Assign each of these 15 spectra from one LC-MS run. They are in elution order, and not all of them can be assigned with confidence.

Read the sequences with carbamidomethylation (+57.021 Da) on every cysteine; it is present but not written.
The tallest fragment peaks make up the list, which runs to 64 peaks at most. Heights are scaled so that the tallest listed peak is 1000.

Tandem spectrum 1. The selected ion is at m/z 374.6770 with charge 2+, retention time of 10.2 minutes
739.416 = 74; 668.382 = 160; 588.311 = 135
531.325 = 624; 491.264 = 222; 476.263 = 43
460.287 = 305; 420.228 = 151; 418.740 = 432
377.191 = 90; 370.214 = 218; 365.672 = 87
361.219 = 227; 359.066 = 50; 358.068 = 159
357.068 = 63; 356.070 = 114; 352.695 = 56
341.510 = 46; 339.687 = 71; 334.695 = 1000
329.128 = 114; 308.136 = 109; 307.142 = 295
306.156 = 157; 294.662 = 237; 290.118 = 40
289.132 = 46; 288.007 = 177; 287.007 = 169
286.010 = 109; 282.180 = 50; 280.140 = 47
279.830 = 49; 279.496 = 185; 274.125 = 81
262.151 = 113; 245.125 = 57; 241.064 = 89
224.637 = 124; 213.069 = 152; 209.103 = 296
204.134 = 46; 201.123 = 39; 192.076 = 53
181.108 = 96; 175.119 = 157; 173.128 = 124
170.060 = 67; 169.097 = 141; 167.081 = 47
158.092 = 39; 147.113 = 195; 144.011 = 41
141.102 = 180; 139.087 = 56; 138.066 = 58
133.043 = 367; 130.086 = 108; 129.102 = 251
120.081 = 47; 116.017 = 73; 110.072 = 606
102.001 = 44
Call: KGEDDGK
Est. probability: 70%
Close rivals: none
Fragment annotation: 129.102 y1-H2O | 130.086 y1-NH3 | 147.113 y1 | 169.097 b2-NH3 | 204.134 y2 | 365.672 precursor-H2O^2

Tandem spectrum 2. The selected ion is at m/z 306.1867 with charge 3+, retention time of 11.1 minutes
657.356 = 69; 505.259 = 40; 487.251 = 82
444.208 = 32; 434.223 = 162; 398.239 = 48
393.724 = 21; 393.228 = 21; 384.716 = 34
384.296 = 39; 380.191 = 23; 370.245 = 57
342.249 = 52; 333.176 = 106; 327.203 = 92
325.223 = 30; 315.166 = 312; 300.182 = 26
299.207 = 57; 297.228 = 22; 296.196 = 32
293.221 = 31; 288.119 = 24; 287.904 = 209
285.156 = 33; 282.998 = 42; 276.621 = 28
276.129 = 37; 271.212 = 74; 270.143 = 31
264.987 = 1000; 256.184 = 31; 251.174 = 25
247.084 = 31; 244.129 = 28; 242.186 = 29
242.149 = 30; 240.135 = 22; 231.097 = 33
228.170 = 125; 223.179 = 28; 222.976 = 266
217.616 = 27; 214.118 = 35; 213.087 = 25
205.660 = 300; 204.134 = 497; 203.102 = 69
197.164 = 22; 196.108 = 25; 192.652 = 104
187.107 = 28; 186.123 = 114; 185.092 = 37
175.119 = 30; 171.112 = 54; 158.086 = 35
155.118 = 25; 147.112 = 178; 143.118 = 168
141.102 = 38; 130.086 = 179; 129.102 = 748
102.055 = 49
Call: LKGLATEGK
Est. probability: 99%
Close rivals: none
Fragment annotation: 102.055 imm. E | 129.102 y1-H2O | 130.086 y1-NH3 | 141.102 b3-H2O^2 | 147.112 y1 | 158.086 y3-H2O^2 | 186.123 y2-H2O | 187.107 y2-NH3 | 204.134 y2 | 217.616 y4^2 | 242.149 int. GLA | 242.186 b2 | 244.129 y5-H2O^2 | 271.212 a3 | 288.119 int. TEG | 299.207 b3 | 300.182 precursor-H2O^3 | 315.166 y3-H2O | 333.176 y3 | 370.245 int. KGLA | 393.228 y8-H2O^2 | 393.724 y8-NH3^2 | 434.223 y4 | 487.251 y5-H2O | 505.259 y5 | 657.356 y7-H2O

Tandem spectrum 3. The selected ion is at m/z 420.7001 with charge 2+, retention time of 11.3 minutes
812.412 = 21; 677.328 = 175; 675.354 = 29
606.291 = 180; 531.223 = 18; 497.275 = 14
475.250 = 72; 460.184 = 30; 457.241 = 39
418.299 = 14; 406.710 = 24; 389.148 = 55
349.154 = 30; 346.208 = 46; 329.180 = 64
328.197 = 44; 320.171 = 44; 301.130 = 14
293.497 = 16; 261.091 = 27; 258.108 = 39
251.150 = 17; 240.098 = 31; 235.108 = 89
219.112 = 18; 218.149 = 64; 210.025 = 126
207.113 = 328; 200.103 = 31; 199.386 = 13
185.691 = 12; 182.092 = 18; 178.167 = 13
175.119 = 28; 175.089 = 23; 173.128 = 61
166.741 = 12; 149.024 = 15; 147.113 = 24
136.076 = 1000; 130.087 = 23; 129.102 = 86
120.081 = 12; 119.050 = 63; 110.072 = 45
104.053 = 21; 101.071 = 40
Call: YAMEQAK
Est. probability: 99%
Close rivals: none
Fragment annotation: 101.071 imm. Q | 104.053 imm. M | 129.102 y1-H2O | 130.087 y1-NH3 | 136.076 imm. Y | 147.113 y1 | 200.103 int. QA | 207.113 a2 | 218.149 y2 | 235.108 b2 | 240.098 int. EQ-H2O | 258.108 int. EQ | 261.091 int. ME | 328.197 y3-H2O | 329.180 y3-NH3 | 346.208 y3 | 389.148 int. MEQ | 457.241 y4-H2O | 460.184 int. AMEQ | 475.250 y4 | 606.291 y5 | 677.328 y6

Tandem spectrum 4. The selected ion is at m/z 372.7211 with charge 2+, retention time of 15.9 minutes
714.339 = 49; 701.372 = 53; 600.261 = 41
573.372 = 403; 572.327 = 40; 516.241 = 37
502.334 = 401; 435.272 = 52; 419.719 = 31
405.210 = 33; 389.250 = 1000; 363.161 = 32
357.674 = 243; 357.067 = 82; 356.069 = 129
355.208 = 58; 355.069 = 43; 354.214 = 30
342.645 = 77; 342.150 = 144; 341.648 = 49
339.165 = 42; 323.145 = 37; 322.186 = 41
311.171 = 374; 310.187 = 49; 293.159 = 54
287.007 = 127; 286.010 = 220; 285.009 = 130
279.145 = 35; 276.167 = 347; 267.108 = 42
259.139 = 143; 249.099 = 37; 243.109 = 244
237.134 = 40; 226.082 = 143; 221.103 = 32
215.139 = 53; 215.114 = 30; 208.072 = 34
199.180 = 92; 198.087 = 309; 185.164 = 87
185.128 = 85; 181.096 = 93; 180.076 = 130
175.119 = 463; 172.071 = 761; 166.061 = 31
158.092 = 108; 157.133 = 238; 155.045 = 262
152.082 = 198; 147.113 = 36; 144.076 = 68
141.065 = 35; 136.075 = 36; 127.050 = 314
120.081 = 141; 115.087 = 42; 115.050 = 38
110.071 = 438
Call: GNALLTR
Est. probability: 99%
Close rivals: none
Fragment annotation: 144.076 a2 | 155.045 b2-NH3 | 157.133 int. AL-CO | 158.092 y1-NH3 | 172.071 b2 | 175.119 y1 | 185.128 int. AL | 215.114 a3 | 215.139 int. LT | 226.082 b3-NH3 | 243.109 b3 | 259.139 y2-NH3 | 276.167 y2 | 339.165 b4-NH3 | 389.250 y3 | 502.334 y4 | 573.372 y5

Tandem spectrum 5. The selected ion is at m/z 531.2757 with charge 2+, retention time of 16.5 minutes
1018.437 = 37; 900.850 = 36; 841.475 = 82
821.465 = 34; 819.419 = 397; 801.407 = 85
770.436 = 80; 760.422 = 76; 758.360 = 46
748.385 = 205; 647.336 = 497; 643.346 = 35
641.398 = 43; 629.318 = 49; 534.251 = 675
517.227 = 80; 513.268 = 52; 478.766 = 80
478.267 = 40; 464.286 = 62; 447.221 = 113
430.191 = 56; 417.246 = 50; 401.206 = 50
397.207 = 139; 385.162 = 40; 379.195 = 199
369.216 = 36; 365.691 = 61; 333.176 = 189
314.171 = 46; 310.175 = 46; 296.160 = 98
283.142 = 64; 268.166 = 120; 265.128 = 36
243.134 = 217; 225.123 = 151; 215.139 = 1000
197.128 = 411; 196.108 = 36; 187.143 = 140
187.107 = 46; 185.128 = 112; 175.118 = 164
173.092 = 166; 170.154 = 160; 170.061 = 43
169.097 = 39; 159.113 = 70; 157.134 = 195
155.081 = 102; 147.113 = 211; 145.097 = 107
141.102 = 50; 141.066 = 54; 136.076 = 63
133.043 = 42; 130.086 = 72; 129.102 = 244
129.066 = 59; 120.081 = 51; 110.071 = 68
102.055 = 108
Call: ELATLSNGEK
Est. probability: 99%
Close rivals: none
Fragment annotation: 102.055 a1 | 129.102 y1-H2O | 130.086 y1-NH3 | 145.097 int. AT-CO | 147.113 y1 | 155.081 int. AT-H2O | 157.134 int. LA-CO | 173.092 int. AT | 185.128 int. LA | 215.139 a2 | 225.123 b2-H2O | 243.134 b2 | 296.160 b3-H2O | 314.171 b3 | 333.176 y3 | 365.691 y7-H2O^2 | 397.207 b4-H2O | 401.206 y8-H2O^2 | 430.191 y4-NH3 | 447.221 y4 | 517.227 y5-NH3 | 534.251 y5 | 647.336 y6 | 748.385 y7 | 801.407 y8-H2O | 819.419 y8

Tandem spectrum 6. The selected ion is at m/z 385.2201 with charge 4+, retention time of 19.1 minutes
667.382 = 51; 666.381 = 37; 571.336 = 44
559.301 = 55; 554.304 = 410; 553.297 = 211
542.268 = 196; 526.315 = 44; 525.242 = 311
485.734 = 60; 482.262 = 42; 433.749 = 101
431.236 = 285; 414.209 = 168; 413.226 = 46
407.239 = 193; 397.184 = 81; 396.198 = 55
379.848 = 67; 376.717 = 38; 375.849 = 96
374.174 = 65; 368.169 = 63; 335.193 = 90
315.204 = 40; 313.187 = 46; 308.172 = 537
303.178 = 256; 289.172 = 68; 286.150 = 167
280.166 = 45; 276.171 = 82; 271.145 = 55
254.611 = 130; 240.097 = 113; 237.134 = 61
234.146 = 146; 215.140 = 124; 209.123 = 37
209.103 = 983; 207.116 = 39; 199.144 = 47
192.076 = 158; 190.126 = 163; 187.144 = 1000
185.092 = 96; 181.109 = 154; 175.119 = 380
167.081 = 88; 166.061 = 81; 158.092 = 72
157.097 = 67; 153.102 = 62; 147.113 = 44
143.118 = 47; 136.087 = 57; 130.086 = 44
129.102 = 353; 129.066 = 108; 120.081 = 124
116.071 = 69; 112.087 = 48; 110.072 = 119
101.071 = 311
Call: AHVVFKPSLQQQR
Est. probability: 99%
Close rivals: none
Fragment annotation: 101.071 imm. Q | 110.072 imm. H | 112.087 imm. R-NH3 | 120.081 imm. F | 157.097 int. PS-CO | 158.092 y1-NH3 | 167.081 int. PS-H2O | 175.119 y1 | 181.109 a2 | 185.092 int. PS | 199.144 int. VV | 209.103 b2 | 237.134 int. HV | 276.171 int. FK | 286.150 y2-NH3 | 303.178 y2 | 308.172 b3 | 313.187 int. KPS | 407.239 b4 | 413.226 y3-H2O | 414.209 y3-NH3 | 431.236 y3 | 433.749 b8^2 | 526.315 a5 | 542.268 y4-NH3 | 554.304 b5 | 559.301 y4

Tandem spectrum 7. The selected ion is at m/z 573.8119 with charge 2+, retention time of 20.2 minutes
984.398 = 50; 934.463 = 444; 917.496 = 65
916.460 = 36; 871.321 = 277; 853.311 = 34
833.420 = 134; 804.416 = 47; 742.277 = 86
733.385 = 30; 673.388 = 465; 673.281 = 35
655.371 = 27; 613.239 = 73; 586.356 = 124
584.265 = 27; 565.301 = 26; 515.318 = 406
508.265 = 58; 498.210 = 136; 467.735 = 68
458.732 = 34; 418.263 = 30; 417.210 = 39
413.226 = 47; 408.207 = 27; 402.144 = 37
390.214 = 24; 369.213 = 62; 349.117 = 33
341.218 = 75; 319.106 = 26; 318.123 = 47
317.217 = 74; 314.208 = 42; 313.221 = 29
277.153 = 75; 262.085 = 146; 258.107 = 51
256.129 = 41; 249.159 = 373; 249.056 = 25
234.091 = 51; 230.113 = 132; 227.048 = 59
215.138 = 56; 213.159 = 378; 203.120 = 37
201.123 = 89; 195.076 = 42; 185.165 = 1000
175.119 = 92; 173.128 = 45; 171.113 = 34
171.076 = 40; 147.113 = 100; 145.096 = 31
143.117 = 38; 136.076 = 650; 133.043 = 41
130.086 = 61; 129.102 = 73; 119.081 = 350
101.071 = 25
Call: LVTCSAPTGIK
Est. probability: 99%
Close rivals: none
Fragment annotation: 129.102 y1-H2O | 130.086 y1-NH3 | 133.043 imm. C(cam) | 143.117 int. GI-CO | 147.113 y1 | 171.113 int. GI | 173.128 int. VT-CO | 185.165 a2 | 201.123 int. VT | 213.159 b2 | 234.091 int. TC-CO | 249.159 y5-H2O^2 | 256.129 int. SAP | 262.085 int. TC | 314.208 b3 | 317.217 y3 | 319.106 int. CSA | 349.117 int. TCS | 369.213 int. PTGI | 408.207 y8-H2O^2 | 417.210 y8^2 | 418.263 y4 | 458.732 y9-H2O^2 | 467.735 y9^2 | 508.265 y10-H2O^2 | 515.318 y5 | 565.301 precursor-NH3^2 | 586.356 y6 | 655.371 y7-H2O | 673.388 y7 | 833.420 y8 | 916.460 y9-H2O | 934.463 y9
Probable second peptide in the scan: YLEEDYCR/2 at m/z 574.24, with 175.119 y1 | 277.153 b2 | 498.210 y3 | 613.239 y4 | 742.277 y5 | 871.321 y6

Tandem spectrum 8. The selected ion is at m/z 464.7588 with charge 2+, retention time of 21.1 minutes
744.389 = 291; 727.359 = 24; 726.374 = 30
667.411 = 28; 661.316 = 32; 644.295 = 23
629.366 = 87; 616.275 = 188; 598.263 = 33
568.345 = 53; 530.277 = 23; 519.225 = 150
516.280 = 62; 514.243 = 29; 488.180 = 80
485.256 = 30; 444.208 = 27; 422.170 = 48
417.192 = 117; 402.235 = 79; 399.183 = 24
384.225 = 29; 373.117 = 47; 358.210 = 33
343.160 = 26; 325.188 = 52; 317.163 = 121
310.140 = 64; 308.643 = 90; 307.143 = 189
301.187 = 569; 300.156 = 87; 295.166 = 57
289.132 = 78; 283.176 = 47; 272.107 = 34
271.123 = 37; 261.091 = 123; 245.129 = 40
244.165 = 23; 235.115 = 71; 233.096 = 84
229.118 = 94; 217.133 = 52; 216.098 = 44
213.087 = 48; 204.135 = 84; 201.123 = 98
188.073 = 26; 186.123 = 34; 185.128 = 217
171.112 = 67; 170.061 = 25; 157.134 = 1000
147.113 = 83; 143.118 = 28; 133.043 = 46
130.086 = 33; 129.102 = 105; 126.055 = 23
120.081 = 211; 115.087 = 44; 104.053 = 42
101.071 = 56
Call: ALDLNTPGK
Est. probability: 99%
Close rivals: none
Fragment annotation: 129.102 y1-H2O | 130.086 y1-NH3 | 147.113 y1 | 157.134 a2 | 185.128 b2 | 186.123 y2-H2O | 201.123 int. LD-CO | 204.135 y2 | 216.098 int. NT | 229.118 int. LD | 283.176 y3-H2O | 300.156 b3 | 301.187 y3 | 343.160 int. DLN | 384.225 y4-H2O | 402.235 y4 | 444.208 int. DLNT | 516.280 y5 | 629.366 y6 | 726.374 y7-H2O | 727.359 y7-NH3 | 744.389 y7
Probable second peptide in the scan: CKQPFLPPDCK/3 at m/z 463.89, with 289.132 b2 | 307.143 y2 | 417.192 b3 | 422.170 y3 | 514.243 b4 | 519.225 y4 | 616.275 y5 | 661.316 b5

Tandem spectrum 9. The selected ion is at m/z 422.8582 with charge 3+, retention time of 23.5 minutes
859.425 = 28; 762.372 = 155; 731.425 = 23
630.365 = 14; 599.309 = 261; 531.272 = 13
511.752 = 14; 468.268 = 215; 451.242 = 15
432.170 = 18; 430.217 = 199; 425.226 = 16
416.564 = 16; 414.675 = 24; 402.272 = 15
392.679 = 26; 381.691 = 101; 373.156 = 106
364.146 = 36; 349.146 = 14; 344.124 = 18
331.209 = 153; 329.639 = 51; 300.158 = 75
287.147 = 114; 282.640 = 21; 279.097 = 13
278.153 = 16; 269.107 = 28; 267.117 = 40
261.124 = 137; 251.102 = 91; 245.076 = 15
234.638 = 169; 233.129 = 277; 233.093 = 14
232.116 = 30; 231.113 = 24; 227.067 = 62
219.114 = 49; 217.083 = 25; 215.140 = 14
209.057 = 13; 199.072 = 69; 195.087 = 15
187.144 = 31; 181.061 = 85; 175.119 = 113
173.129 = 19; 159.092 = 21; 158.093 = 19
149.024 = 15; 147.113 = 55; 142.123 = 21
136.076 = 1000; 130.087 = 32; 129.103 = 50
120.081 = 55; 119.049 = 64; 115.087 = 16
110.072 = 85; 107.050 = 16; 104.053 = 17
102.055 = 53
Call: EDYPYMHGVR
Est. probability: 99%
Close rivals: none
Fragment annotation: 102.055 a1 | 104.053 imm. M | 110.072 imm. H | 136.076 imm. Y | 158.093 y1-NH3 | 175.119 y1 | 195.087 int. HG | 217.083 a2 | 227.067 b2-H2O | 233.129 int. YP-CO | 234.638 y4^2 | 245.076 b2 | 251.102 int. DY-CO | 261.124 int. YP | 269.107 int. MH | 279.097 int. DY | 287.147 y7^3 | 300.158 y5^2 | 331.209 y3 | 381.691 y6^2 | 430.217 y7^2 | 432.170 int. YMH | 451.242 y4-NH3 | 468.268 y4 | 511.752 y8^2 | 599.309 y5 | 762.372 y6 | 859.425 y7

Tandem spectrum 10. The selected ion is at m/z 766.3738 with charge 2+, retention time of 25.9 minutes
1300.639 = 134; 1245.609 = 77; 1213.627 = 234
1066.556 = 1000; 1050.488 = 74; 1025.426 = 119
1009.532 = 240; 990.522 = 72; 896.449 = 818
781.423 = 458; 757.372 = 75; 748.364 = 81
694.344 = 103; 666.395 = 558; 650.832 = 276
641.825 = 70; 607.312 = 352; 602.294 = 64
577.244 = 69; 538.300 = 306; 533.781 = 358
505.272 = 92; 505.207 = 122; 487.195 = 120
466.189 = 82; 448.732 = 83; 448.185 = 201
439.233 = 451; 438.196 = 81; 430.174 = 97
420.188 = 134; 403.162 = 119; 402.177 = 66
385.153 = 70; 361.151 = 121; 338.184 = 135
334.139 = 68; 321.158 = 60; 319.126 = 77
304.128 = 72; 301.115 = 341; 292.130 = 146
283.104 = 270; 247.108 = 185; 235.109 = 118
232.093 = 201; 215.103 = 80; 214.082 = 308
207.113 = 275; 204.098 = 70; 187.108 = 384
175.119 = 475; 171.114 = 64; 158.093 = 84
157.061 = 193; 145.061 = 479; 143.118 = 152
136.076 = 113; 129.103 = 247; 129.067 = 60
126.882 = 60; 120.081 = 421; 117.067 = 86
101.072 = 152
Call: SGSSFGIDDKVTYR
Est. probability: 95%
Close rivals: none
Fragment annotation: 117.067 a2 | 120.081 imm. F | 136.076 imm. Y | 143.118 int. GI-CO | 145.061 b2 | 158.093 y1-NH3 | 171.114 int. GI | 175.119 y1 | 204.098 a3 | 207.113 int. SF-CO | 214.082 b3-H2O | 232.093 b3 | 235.109 int. SF | 292.130 int. SFG | 301.115 b4-H2O | 319.126 b4 | 321.158 y2-NH3 | 338.184 y2 | 439.233 y3 | 448.185 b5-H2O | 448.732 y7^2 | 466.189 b5 | 505.207 b6-H2O | 505.272 y8^2 | 533.781 y9^2 | 538.300 y4 | 607.312 y10^2 | 641.825 y11-H2O^2 | 650.832 y11^2 | 666.395 y5 | 694.344 y12^2 | 757.372 precursor-H2O^2 | 781.423 y6 | 896.449 y7 | 1009.532 y8 | 1066.556 y9 | 1213.627 y10

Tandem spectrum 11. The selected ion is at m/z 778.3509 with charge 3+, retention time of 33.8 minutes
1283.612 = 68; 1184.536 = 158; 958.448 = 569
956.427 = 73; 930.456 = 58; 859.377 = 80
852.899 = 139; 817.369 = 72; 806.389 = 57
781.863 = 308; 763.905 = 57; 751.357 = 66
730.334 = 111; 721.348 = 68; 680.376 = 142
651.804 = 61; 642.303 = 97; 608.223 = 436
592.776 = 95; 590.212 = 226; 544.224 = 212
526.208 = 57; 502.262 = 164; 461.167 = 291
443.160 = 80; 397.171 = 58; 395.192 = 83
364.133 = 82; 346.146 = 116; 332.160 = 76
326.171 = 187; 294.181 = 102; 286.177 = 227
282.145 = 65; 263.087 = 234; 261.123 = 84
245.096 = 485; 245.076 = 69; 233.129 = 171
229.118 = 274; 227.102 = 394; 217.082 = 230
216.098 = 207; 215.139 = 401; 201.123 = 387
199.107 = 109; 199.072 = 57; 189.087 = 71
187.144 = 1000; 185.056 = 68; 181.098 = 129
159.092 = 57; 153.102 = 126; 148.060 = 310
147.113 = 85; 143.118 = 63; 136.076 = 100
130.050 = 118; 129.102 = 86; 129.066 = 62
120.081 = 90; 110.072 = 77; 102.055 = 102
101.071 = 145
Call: VEDTDRLEPEVSQLNPM[+15.9949]TDE
Est. probability: 90%
Close rivals: none
Fragment annotation: 101.071 imm. Q | 102.055 imm. E | 130.050 y1-H2O | 148.060 y1 | 201.123 a2 | 229.118 b2 | 245.076 y2-H2O | 263.087 y2 | 326.171 int. PEV | 364.133 y3 | 461.167 int. PM[+15.9949]TD | 544.224 y5-CH4SO | 590.212 y5-H2O | 592.776 b10^2 | 608.223 y5 | 642.303 b11^2 | 806.389 b14^2 | 930.456 a8 | 958.448 b8 | 1184.536 b10 | 1283.612 b11

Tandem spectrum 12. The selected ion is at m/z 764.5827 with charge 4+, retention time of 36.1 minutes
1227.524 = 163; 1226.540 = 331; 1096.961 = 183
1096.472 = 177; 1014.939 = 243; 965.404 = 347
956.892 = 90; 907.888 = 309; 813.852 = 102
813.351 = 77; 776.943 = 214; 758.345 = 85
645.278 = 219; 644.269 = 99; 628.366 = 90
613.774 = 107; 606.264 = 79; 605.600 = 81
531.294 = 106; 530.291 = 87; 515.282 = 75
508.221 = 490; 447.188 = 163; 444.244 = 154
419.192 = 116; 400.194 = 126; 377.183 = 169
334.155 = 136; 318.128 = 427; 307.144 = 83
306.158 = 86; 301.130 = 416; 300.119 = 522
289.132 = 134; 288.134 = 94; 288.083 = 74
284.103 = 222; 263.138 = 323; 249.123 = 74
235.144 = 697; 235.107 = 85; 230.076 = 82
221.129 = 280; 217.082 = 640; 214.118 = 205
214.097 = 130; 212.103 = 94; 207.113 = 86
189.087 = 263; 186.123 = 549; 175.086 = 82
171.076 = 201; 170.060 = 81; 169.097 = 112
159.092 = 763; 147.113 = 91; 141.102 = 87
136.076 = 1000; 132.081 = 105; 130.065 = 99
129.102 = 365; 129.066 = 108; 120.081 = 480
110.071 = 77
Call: TDTFWNVYVDGDQCKPNPCLHGGSCK
Est. probability: 90%
Close rivals: none
Fragment annotation: 110.071 imm. H | 120.081 imm. F | 129.102 y1-H2O | 136.076 imm. Y | 147.113 y1 | 159.092 imm. W | 186.123 int. NV-CO | 189.087 a2 | 212.103 int. PN | 214.118 int. NV | 217.082 b2 | 221.129 int. TF-CO | 235.144 int. VY-CO | 249.123 int. TF | 263.138 int. VY | 288.083 int. DGD | 289.132 y2-H2O | 300.119 b3-H2O | 301.130 int. WN | 306.158 int. FW-CO | 307.144 y2 | 318.128 b3 | 334.155 int. FW | 377.183 int. NVY | 447.188 b4-H2O | 508.221 y5 | 605.600 y16^3 | 613.774 y11^2 | 645.278 y6 | 813.351 y14-NH3^2 | 813.852 y14-NH3^2 13C | 907.888 y16^2 | 956.892 y17-NH3^2 | 965.404 y17^2 | 1014.939 y18^2 | 1096.472 y19^2 | 1226.540 y11

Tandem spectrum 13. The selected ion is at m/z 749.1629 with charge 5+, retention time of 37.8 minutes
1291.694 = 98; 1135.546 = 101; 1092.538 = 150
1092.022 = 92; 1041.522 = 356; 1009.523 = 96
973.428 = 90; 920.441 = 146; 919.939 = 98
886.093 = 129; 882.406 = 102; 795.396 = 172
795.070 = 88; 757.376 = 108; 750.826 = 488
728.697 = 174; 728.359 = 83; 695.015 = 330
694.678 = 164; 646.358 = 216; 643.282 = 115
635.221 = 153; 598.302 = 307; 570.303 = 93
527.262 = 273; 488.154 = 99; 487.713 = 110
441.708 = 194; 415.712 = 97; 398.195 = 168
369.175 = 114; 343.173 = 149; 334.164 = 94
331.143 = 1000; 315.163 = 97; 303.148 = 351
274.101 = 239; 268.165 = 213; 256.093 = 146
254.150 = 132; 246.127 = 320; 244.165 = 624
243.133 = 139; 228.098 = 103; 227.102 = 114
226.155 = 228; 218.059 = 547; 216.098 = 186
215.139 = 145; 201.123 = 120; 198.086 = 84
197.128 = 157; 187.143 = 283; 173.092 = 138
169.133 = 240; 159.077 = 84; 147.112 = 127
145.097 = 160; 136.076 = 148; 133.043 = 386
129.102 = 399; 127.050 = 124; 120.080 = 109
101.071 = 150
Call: CGIPVASQCIDGTLSTPECFKEPGKMEYTLKPK
Est. probability: 90%
Close rivals: none
Fragment annotation: 101.071 imm. Q | 120.080 imm. F | 129.102 y1-H2O | 133.043 a1 | 136.076 imm. Y | 147.112 y1 | 159.077 int. AS | 169.133 int. PV-CO | 187.143 int. TL-CO | 197.128 int. PV | 198.086 int. SQ-H2O | 201.123 int. LS | 215.139 int. TL | 216.098 int. SQ | 218.059 b2 | 226.155 y2-H2O | 227.102 int. PE | 244.165 y2 | 256.093 int. DGT-H2O | 268.165 int. GIP | 274.101 int. DGT | 303.148 a3 | 331.143 b3 | 527.262 b5 | 570.303 a6 | 598.302 b6 | 643.282 int. PVASQC | 646.358 y11^2 | 694.678 y17^3 | 695.015 y17^3 13C | 728.359 y18^3 | 728.697 y18^3 13C | 757.376 y19^3 | 795.070 y20^3 | 886.093 y23^3 | 973.428 b9 | 1009.523 y8 | 1041.522 y17^2 | 1135.546 y19^2 | 1291.694 y11

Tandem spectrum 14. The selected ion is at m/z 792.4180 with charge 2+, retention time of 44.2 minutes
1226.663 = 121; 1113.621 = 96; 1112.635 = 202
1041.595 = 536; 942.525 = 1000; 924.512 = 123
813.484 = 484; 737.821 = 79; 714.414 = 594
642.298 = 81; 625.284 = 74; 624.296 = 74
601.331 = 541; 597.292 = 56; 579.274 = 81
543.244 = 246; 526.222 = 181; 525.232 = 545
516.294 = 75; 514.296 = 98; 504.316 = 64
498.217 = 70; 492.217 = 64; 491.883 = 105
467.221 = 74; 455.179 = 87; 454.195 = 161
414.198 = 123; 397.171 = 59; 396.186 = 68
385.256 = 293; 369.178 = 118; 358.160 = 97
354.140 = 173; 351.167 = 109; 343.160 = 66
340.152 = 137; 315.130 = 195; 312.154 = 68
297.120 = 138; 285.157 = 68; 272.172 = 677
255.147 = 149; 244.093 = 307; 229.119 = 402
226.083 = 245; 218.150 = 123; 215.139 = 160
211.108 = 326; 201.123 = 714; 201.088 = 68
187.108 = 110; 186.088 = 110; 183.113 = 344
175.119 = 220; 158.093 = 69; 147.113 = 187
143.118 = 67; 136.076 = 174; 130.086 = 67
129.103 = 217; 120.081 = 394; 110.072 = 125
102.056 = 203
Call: EVENAVEVISEIPR
Est. probability: 99%
Close rivals: none
Fragment annotation: 102.056 a1 | 158.093 y1-NH3 | 175.119 y1 | 186.088 int. NA | 201.123 a2 | 211.108 b2-H2O | 226.083 int. EN-H2O | 229.119 b2 | 244.093 int. EN | 255.147 y2-NH3 | 272.172 y2 | 285.157 int. NAV | 297.120 int. ENA-H2O | 315.130 int. ENA | 340.152 b3-H2O | 343.160 int. VEN | 358.160 b3 | 385.256 y3 | 414.198 int. VENA | 454.195 b4-H2O | 455.179 b4-NH3 | 514.296 y4 | 525.232 b5-H2O | 543.244 b5 | 601.331 y5 | 624.296 b6-H2O | 625.284 b6-NH3 | 714.414 y6 | 813.484 y7 | 924.512 y8-H2O | 942.525 y8 | 1041.595 y9 | 1112.635 y10

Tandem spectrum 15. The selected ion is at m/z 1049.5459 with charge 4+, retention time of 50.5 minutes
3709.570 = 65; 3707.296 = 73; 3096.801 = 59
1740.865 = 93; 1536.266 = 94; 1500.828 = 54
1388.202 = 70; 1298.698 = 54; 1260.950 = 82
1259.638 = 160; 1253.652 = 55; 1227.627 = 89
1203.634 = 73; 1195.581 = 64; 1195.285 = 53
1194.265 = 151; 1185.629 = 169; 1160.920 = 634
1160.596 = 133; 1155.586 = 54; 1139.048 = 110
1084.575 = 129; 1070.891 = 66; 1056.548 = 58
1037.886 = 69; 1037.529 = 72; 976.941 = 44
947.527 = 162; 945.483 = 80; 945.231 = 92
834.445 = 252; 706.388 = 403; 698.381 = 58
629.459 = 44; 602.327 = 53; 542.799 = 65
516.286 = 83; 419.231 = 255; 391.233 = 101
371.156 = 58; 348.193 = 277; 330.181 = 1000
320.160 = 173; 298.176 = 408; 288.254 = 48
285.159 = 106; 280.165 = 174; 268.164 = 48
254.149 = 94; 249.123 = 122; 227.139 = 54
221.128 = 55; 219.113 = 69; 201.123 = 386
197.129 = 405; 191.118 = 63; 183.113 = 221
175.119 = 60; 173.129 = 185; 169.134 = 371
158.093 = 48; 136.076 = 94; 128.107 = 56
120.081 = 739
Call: VTFAPVTPGDTPQRPLQLPMTTNAYAEITHLQPGTLYR
Est. probability: 90%
Close rivals: none
Fragment annotation: 120.081 imm. F | 136.076 imm. Y | 158.093 y1-NH3 | 169.134 int. PV-CO | 173.129 a2 | 175.119 y1 | 183.113 b2-H2O | 191.118 int. FA-CO | 197.129 int. PV | 201.123 b2 | 219.113 int. FA | 221.128 int. TF-CO | 249.123 int. TF | 268.164 int. APV | 280.165 int. PVT-H2O | 298.176 int. PVT | 320.160 int. TFA | 330.181 b3-H2O | 348.193 b3 | 371.156 int. TPGD | 391.233 a4 | 419.231 b4 | 516.286 b5 | 542.799 y9^2 | 698.381 b7-H2O | 706.388 y6 | 834.445 y7 | 947.527 y8 | 1070.891 y28^3 | 1084.575 y9 | 1160.596 y31^3 | 1185.629 y10 | 1194.265 y32^3 | 1259.638 y22^2

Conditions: This one is from Salmo salar. The sample: material: blood serum. Peptides were produced with trypsin as the protease. Fragmentation: HCD; instrument: Q Exactive.